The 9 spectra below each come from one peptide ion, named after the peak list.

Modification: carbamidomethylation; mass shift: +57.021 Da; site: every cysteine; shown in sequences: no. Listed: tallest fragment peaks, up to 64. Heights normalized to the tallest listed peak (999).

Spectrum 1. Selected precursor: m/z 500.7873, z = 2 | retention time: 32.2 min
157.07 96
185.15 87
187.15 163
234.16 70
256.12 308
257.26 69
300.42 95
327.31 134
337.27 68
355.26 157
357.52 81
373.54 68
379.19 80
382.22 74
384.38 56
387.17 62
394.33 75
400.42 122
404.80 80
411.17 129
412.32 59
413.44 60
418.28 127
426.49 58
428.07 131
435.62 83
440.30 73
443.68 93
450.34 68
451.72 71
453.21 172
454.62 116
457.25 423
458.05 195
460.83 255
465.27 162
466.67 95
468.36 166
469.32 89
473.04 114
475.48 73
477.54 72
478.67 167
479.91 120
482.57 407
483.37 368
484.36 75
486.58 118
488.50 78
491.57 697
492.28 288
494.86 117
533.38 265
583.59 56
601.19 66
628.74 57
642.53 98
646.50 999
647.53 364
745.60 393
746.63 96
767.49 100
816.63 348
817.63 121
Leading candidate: SPAVLDLASK 99%
Precursor error: -0.0 ppm; Share of listed intensity explained: 51%; Bonds covered: 7 of 9; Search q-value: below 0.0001; Order not shown by the fragments: L7-A8, S9-K10
Fragment matches: 234.16 (y2), 418.28 (y4), 533.38 (y5), 646.50 (y6), 745.60 (y7), 373.54 (y7++), 816.63 (y8), 457.25 (y9++), 185.15 (b2), 256.12 (b3), 355.26 (b4), 468.36 (b5), 767.49 (b8), 337.27 (b4-H2O), 450.34 (b5-H2O), 157.07 (a2), 327.31 (a4), 440.30 (a5), 491.57 (p-H2O++), 647.53 (y6 iso1), 746.63 (y7 iso1), 817.63 (y8 iso1)

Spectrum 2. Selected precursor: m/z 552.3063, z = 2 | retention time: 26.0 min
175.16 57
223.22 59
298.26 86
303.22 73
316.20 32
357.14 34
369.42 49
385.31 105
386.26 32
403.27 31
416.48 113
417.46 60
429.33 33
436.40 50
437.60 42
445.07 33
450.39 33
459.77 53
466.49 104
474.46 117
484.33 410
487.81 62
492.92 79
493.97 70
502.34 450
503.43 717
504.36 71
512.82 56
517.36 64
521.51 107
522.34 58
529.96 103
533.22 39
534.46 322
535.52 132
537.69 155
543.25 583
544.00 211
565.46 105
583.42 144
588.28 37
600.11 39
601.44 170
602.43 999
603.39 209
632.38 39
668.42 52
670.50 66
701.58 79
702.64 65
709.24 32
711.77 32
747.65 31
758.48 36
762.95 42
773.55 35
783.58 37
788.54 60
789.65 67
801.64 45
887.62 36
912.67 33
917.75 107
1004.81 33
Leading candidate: VSESVVSIQR 99%
Precursor error: -0.2 ppm; Share of listed intensity explained: 65%; Bonds covered: 8 of 9; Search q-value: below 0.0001; Order not shown by the fragments: V1-S2
Fragment matches: 175.16 (y1), 303.22 (y2), 416.48 (y3), 503.43 (y4), 602.43 (y5), 701.58 (y6), 788.54 (y7), 917.75 (y8), 316.20 (b3), 403.27 (b4), 502.34 (b5), 601.44 (b6), 801.64 (b8), 298.26 (b3-H2O), 385.31 (b4-H2O), 484.33 (b5-H2O), 583.42 (b6-H2O), 670.50 (b7-H2O), 783.58 (b8-H2O), 912.67 (b9-NH3), 474.46 (a5), 773.55 (a8), 543.25 (p-H2O++), 386.26 (b4-H2O iso1), 504.36 (y4 iso1), 603.39 (y5 iso1)

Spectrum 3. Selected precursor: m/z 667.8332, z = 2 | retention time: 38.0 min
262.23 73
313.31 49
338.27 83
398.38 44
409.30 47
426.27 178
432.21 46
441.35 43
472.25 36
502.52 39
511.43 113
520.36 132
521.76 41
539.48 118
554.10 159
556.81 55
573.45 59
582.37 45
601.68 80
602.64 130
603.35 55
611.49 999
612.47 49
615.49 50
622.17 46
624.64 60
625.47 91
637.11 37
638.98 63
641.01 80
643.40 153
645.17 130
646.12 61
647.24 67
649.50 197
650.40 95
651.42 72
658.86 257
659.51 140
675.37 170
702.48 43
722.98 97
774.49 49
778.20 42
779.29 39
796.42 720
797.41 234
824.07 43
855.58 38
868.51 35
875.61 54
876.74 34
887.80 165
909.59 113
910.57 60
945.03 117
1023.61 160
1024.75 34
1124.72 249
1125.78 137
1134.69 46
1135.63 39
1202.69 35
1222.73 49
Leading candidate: IPTNIFEEESR 99%
Precursor error: +0.3 ppm; Share of listed intensity explained: 60%; Bonds covered: 8 of 10; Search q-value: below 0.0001; Order not shown by the fragments: S10-R11
Fragment matches: 262.23 (y2), 520.36 (y4), 649.50 (y5), 796.42 (y6), 909.59 (y7), 1023.61 (y8), 1124.72 (y9), 611.49 (y10++), 426.27 (b4), 539.48 (b5), 554.10 (y9-H2O++), 602.64 (y10-H2O++), 409.30 (b4-NH3), 398.38 (a4), 511.43 (a5), 658.86 (p-H2O++), 650.40 (y5 iso1), 797.41 (y6 iso1), 910.57 (y7 iso1), 1024.75 (y8 iso1), 1125.78 (y9 iso1)

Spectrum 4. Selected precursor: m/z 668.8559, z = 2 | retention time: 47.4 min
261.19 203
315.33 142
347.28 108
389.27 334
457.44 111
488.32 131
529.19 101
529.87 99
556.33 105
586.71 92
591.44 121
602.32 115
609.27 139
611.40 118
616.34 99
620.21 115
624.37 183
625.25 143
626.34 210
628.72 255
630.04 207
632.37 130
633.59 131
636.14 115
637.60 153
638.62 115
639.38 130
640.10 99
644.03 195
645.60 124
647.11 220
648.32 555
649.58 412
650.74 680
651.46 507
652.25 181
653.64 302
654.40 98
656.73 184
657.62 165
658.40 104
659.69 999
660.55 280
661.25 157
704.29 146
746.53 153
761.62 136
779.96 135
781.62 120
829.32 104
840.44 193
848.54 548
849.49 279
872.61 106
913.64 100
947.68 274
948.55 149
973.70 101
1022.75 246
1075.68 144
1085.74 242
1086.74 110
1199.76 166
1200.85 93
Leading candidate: HNLYFAYLPAK 90%
Precursor error: -0.2 ppm; Share of listed intensity explained: 19%; Bonds covered: 4 of 10; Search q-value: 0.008; Order not shown by the fragments: L3-A6, Y7-L8, P9-K11
Fragment matches: 315.33 (y3), 591.44 (y5), 1085.74 (y9), 1199.76 (y10), 746.53 (b6), 1022.75 (b8), 347.28 (b3-H2O), 659.69 (p-H2O++), 1086.74 (y9 iso1), 1200.85 (y10 iso1)

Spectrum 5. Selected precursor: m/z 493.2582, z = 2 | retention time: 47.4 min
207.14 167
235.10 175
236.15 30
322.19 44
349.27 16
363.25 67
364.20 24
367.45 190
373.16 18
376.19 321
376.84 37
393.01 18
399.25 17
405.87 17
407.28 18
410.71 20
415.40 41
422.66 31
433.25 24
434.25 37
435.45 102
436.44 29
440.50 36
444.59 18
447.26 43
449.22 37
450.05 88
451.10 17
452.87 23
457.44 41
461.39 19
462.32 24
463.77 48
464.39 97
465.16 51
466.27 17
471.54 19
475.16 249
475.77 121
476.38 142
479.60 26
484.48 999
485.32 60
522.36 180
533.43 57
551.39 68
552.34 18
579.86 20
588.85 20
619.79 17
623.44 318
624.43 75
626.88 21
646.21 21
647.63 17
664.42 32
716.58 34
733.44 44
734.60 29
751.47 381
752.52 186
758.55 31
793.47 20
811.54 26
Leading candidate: SFQTSLFR 99%
Precursor error: -1.0 ppm; Share of listed intensity explained: 72%; Bonds covered: 7 of 7; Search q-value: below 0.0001; Order not shown by the fragments: none
Fragment matches: 322.19 (y2), 435.45 (y3), 522.36 (y4), 623.44 (y5), 751.47 (y6), 376.19 (y6++), 450.05 (y7++), 235.10 (b2), 363.25 (b3), 464.39 (b4), 551.39 (b5), 664.42 (b6), 811.54 (b7), 733.44 (y6-H2O), 367.45 (y6-H2O++), 447.26 (b4-NH3), 533.43 (b5-H2O), 793.47 (b7-H2O), 207.14 (a2), 484.48 (p-H2O++), 364.20 (b3 iso1), 436.44 (y3 iso1), 552.34 (b5 iso1), 624.43 (y5 iso1), 752.52 (y6 iso1)

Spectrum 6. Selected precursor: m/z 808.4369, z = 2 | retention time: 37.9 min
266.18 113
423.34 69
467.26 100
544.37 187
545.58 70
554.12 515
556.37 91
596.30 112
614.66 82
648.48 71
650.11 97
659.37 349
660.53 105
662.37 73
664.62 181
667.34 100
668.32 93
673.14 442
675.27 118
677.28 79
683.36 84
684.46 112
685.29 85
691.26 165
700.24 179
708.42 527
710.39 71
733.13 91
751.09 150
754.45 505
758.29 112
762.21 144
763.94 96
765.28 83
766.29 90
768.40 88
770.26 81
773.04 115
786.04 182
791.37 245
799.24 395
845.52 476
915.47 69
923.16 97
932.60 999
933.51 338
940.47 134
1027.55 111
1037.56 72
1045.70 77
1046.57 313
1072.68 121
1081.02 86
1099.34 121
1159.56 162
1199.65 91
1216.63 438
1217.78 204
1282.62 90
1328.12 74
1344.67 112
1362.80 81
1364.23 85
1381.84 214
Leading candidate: TVAQGNLSSVDVQVAK 99%
Precursor error: +1.0 ppm; Share of listed intensity explained: 50%; Bonds covered: 9 of 15; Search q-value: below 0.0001; Order not shown by the fragments: T1-V2, S9-V10, V12-K16
Fragment matches: 544.37 (y5), 659.37 (y6), 845.52 (y8), 423.34 (y8++), 932.60 (y9), 1045.70 (y10), 1159.56 (y11), 1216.63 (y12), 1344.67 (y13), 673.14 (y13++), 708.42 (y14++), 684.46 (b7), 1072.68 (b11), 915.47 (y9-NH3), 1199.65 (y12-NH3), 667.34 (b7-NH3), 940.47 (b10-NH3), 1282.62 (b13-NH3), 799.24 (p-H2O++), 660.53 (y6 iso1), 933.51 (y9 iso1), 1217.78 (y12 iso1)

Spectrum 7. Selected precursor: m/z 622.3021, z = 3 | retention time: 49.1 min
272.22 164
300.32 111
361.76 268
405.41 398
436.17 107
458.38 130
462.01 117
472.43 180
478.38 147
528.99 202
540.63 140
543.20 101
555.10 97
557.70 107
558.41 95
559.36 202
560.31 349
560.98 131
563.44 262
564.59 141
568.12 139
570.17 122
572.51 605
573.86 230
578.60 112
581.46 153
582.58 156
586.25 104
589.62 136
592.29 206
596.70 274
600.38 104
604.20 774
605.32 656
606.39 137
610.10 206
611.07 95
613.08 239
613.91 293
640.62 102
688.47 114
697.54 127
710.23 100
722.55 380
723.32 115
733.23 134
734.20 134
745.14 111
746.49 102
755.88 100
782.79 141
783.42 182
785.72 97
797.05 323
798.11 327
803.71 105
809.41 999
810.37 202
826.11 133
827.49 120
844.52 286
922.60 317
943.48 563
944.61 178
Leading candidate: TEEIQENVISPFDTSR 90%
Precursor error: -0.3 ppm; Share of listed intensity explained: 34%; Bonds covered: 5 of 15; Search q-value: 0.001; Order not shown by the fragments: T1-N7, P11-F12, D13-R16
Fragment matches: 478.38 (y4), 722.55 (y6), 809.41 (y7), 405.41 (y7++), 922.60 (y8), 462.01 (y8++), 844.52 (b7), 943.48 (b8), 472.43 (b8++), 528.99 (b9++), 572.51 (b10++), 827.49 (b7-NH3), 810.37 (y7 iso1), 944.61 (b8 iso1)

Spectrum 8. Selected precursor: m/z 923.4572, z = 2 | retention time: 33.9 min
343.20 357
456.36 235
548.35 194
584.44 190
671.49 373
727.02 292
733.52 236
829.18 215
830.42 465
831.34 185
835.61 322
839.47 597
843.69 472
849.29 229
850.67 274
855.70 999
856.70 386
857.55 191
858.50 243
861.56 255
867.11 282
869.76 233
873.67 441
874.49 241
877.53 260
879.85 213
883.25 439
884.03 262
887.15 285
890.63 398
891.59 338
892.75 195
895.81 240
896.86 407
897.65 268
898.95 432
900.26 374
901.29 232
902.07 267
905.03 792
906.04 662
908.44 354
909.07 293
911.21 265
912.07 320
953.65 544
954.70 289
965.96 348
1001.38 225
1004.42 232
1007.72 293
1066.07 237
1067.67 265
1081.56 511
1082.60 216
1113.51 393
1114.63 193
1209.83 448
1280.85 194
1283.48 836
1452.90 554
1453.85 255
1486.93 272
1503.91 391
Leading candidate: SVTDYAQQNPASQLPAR 99%
Precursor error: -1.0 ppm; Share of listed intensity explained: 25%; Bonds covered: 10 of 16; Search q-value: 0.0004; Order not shown by the fragments: S1-V2, T3-Y5, P10-A11, P15-R17
Fragment matches: 343.20 (y3), 456.36 (y4), 584.44 (y5), 671.49 (y6), 839.47 (y8), 953.65 (y9), 1081.56 (y10), 1209.83 (y11), 1280.85 (y12), 830.42 (y15++), 1007.72 (b9), 1503.91 (b14), 548.35 (b5-H2O), 1486.93 (b14-NH3), 954.70 (y9 iso1), 1082.60 (y10 iso1)

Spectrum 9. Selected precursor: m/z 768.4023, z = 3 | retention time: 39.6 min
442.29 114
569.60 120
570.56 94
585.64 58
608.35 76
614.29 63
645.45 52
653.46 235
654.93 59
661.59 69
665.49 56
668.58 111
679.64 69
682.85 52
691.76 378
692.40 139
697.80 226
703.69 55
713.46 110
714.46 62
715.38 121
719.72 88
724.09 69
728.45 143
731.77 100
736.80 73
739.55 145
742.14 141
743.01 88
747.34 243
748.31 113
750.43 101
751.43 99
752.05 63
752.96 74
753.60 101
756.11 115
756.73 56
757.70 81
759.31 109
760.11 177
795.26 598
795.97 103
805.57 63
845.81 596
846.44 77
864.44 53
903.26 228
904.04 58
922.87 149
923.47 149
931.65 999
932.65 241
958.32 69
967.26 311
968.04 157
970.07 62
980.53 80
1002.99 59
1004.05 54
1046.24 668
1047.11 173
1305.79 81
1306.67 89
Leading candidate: VISAAGDTPSVPAPAVQHEESIK 90%
Precursor error: +2.0 ppm; Share of listed intensity explained: 47%; Bonds covered: 9 of 22; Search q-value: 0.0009; Order not shown by the fragments: V1-I2, S3-A4, P9-V11, P12-A13, P14-Q17, H18-K23
Fragment matches: 742.14 (y6), 569.60 (y10++), 1305.79 (y12), 653.46 (y12++), 795.26 (y15++), 845.81 (y16++), 903.26 (y17++), 931.65 (y18++), 967.26 (y19++), 1046.24 (y21++), 442.29 (b5), 614.29 (b7), 715.38 (b8), 980.53 (b11-H2O), 970.07 (b20-H2O++), 743.01 (y6 iso1)

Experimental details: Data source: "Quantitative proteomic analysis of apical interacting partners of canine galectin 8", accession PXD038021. The analysed material came from Canis lupus familiaris. Sample details: treatment: GST-galectin 8 pull-down; extract: apical biotinylation and two-step affinity purification. For digestion, trypsin was used. Instrument and fragmentation method: LTQ Orbitrap Elite, CID. Low-resolution MS/MS; allow 0.5 m/z on fragment masses.